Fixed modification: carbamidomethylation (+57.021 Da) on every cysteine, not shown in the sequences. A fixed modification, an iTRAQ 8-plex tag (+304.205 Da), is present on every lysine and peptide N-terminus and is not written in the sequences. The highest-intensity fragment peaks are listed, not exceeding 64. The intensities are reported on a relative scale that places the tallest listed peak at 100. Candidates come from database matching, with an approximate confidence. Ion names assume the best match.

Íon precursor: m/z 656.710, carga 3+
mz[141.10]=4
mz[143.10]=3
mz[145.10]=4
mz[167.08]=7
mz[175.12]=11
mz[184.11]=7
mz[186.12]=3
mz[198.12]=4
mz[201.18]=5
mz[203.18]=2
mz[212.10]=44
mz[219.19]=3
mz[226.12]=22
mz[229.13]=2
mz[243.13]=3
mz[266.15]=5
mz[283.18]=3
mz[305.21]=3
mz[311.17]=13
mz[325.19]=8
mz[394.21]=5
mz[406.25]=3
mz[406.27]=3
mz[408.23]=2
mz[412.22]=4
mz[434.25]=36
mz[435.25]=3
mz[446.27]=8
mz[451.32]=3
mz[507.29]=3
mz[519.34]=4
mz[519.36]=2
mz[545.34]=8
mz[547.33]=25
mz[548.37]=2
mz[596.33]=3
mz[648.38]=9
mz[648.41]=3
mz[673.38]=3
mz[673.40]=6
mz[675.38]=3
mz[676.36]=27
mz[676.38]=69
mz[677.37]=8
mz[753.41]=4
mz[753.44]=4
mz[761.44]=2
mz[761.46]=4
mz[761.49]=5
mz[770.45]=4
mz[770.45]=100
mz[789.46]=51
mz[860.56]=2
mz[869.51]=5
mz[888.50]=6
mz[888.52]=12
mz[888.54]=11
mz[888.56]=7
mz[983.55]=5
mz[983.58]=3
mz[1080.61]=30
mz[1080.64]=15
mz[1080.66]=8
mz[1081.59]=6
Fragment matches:
175.12: y1 +R
446.27: y4 +SLA
545.34: y5 +V
673.40: y6 +Q
770.45: y7 +P
869.51: y8 +V
983.55: y9 +N
1080.61: y10 +P
434.25: b1 +E
547.33: b2 +L
676.38: b3 +E
789.46: b4 +L
888.54: b5 +V
229.13: y2-NH3
753.41: y7-NH3
406.25: a1
519.34: a2
648.38: a3
761.46: a4
198.12: internal-PQ-CO
212.10: internal-PN
226.12: internal-PQ
243.13: internal-LE
311.17: internal-VPN
412.22: internal-PQVS
596.33: internal-PQVSLA
305.21: intact tag
Putative peptide: ELELVPNVPQVSLAR
P(correct): 99%
Not ruled out: nothing close
Formula: C81[13C]7H150N23[15N]O26
Theoretical neutral mass: 1967.1358 Da
Share of listed intensity explained: 71%
Species: Arachis hypogaea
Measured neutral mass: 1967.108 Da
Residues the ladder does not order: S12-A14

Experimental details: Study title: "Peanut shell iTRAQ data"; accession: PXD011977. This one is from Arachis hypogaea. Experimental condition: run type: fraction series; material: shell; extract: high-pH reversed-phase peptide fraction; itraq channels: mixed treatment conditions. The protein sample was treated with trypsin for digestion. Instrument = TripleTOF 5600.